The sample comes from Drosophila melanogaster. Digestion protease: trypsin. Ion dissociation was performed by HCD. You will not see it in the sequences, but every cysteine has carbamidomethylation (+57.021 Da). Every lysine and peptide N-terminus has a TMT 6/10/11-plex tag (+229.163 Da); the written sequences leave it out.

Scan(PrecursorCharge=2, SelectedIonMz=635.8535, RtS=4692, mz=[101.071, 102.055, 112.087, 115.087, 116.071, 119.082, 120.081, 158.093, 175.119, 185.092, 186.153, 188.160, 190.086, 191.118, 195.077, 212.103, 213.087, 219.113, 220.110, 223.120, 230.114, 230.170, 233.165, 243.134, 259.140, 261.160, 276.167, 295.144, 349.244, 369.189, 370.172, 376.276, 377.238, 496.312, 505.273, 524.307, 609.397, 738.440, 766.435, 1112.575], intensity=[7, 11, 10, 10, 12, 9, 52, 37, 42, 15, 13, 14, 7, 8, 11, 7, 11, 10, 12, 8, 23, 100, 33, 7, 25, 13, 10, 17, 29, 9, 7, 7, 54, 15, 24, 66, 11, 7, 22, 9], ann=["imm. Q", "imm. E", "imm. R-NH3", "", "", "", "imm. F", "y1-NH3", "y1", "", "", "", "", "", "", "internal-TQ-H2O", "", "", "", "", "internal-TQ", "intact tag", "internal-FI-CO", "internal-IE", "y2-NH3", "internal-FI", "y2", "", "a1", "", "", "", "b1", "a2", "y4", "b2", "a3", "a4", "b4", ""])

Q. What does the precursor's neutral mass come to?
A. First m/z − 1.00728, then × 2: 1269.692 Da.

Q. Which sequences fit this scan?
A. FFIETQTR
Conf.: near certain

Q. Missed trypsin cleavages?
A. Zero missed sites.

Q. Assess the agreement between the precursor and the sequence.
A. Expected m/z 635.8533; deviation +0.3 ppm.